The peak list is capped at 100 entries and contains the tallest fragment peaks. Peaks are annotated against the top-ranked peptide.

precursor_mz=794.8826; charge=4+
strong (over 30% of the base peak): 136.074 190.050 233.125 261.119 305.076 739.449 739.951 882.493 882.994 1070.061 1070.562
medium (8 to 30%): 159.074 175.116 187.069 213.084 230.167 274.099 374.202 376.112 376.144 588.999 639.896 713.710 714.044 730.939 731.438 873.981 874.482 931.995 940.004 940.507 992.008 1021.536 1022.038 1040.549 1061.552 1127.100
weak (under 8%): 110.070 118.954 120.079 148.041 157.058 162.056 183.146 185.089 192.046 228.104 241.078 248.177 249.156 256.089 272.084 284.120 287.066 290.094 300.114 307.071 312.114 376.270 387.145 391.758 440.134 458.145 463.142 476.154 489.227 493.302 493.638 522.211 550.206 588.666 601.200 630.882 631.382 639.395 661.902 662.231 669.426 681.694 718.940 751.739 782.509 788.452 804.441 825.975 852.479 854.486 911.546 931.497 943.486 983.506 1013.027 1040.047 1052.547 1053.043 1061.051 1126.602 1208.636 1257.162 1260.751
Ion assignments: 175.12 (y1+ +R); 669.43 (y3+ +HK[TMT6plex]); 782.51 (y4+ +L); 391.76 (y4++); 911.55 (y5+ +E); 639.40 (y8++ +PLR); 739.45 (y10++ +SI); 493.30 (y10+++); 882.49 (y14++); 588.67 (y14+++); 940.00 (y15++ +D); 1021.54 (y16++ +Y); 1070.06 (y17++ +P); 713.71 (y17+++); 1126.60 (y18++ +L); 190.05 (b1+ +[Acetyl]-M[Oxidation]); 305.08 (b2+ +D); 376.11 (b3+ +A); 463.14 (b4+ +S); 1260.75 (y8-NH3+); 630.88 (y8-NH3++); 730.94 (y10-NH3++); 788.45 (y11-NH3++); 873.98 (y14-NH3++); 931.50 (y15-NH3++); 1013.03 (y16-NH3++); 1061.05 (y17-H2O++); 1061.55 (y17-NH3++); 241.08 (b2-CH4SO+); 287.07 (b2-H2O+); 312.11 (b3-CH4SO+); 601.20 (b6-CH4SO+); 162.06 (a1+); 256.09 (internal DAS-H2O); 272.08 (internal SSD-H2O); 274.10 (internal DAS); 290.09 (internal SSD); 300.11 (internal SDP); 374.20 (internal PYL); 376.14 (internal DPY); 387.15 (internal SSDP); 489.23 (internal DPYL); 110.07 (Imm-H); 136.07 (Imm-Y); 230.17 (intact tag); 493.64 (y10+++ iso1); 589.00 (y14+++ iso1); 639.90 (y8++ iso1); 714.04 (y17+++ iso1); 731.44 (y10-NH3++ iso1); 739.95 (y10++ iso1); 874.48 (y14-NH3++ iso1); 882.99 (y14++ iso1); 932.00 (y15-NH3++ iso1); 940.51 (y15++ iso1); 1022.04 (y16++ iso1); 1070.56 (y17++ iso1); 1127.10 (y18++ iso1)
What it could be:
- [Acetyl]-M[Oxidation]DASSDPYLPYDGGGDSIPLRELHK[TMT6plex]R | very strong
Mods: acetylation on the N-terminus, oxidation on M1 and a TMT 6/10/11-plex tag on K25; Precursor error: -13.7 ppm; Share of listed intensity explained: 75%; Bond coverage: 15 of 25; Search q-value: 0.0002; Precursor neutral mass: 3175.501 Da; Residues whose order the peaks leave open: S5-Y8, G13-D16, S17-I18, P19-R21, H24-K25

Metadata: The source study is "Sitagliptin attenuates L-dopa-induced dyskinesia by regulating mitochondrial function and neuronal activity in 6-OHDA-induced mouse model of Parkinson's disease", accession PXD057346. The sample is from Mus musculus. Sample conditions: run type: fraction series; material: striatum; mixed conditions: vehicle + L-dopa and sitagliptin + L-dopa; fraction: fraction 11. The digestion used trypsin. Acquisition details: instrument Orbitrap Exploris 240, fragmentation HCD.